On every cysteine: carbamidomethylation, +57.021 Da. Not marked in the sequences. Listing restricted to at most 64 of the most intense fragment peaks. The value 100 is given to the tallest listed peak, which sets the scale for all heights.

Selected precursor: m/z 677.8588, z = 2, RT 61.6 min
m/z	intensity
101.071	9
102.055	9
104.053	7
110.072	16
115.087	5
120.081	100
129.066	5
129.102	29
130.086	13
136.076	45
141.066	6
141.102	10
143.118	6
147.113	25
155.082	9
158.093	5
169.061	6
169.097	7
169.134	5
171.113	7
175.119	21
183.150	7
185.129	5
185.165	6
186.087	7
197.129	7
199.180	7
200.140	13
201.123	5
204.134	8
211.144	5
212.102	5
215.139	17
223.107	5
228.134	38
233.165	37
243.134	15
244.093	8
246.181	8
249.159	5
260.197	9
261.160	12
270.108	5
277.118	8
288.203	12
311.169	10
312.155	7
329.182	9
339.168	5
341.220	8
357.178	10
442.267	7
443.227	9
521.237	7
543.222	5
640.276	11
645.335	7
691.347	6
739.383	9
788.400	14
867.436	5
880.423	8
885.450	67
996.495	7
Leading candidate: GGILEPPGICDVK
Assignment confidence: 0.99
Not ruled out: none
Modified residues: only the fixed ones | Calculated mass: 1353.6962 Da | Share of listed intensity explained: 34% | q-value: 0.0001 | Source protein: Acetyl-CoA carboxylase (PANT1444_LOCUS14218, A0A7S0HNJ0) | Protein positions: 2017-2029 | Observed mass: 1353.703 Da | Residues whose order the peaks leave open: G1-I3, G8-I9, C10-D11
Annotation:
102.055 → immonium E
129.102 → y1-18
130.086 → y1-17
147.113 → y1
200.140 → a3
228.134 → b3
246.181 → y2
341.220 → b4
443.227 → y8^2
521.237 → y4
543.222 → internal-PGICD
640.276 → internal-PPGICD
691.347 → y6
788.400 → y7
867.436 → y8-18
885.450 → y8
996.495 → y9-18

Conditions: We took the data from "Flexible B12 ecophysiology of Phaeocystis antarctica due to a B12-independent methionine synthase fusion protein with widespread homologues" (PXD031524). This one is from Phaeocystis antarctica. Digestion: trypsin. Instrument: Q Exactive.